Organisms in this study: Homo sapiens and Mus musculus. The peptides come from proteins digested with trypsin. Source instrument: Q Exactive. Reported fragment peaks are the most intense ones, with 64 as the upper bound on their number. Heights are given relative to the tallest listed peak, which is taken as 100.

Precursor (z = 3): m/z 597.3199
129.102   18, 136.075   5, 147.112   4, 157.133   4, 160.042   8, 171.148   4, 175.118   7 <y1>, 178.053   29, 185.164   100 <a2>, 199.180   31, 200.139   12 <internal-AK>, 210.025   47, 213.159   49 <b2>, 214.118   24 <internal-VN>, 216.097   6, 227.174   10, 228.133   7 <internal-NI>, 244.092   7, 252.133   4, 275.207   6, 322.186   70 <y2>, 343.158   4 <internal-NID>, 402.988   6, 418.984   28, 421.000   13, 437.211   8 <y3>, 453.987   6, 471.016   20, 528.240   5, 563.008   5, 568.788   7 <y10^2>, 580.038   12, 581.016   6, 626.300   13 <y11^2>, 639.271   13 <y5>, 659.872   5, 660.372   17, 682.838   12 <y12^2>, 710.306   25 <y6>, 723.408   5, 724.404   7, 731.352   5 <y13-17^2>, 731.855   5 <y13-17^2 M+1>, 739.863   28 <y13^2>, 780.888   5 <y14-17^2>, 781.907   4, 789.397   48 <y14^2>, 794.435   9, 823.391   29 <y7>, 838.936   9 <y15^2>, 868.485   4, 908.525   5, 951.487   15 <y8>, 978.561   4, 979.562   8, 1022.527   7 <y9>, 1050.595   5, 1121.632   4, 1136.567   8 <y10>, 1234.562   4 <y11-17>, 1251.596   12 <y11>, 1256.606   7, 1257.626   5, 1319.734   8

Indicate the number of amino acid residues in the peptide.
The peptide is 16 residues long.

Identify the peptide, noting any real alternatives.
#1 LVVNIDNAKLASDDFR | 0.99

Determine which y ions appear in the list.
y1, y2, y3, y5, y6, y7, y8, y9, y10, y11, y12, y13, y14 and y15.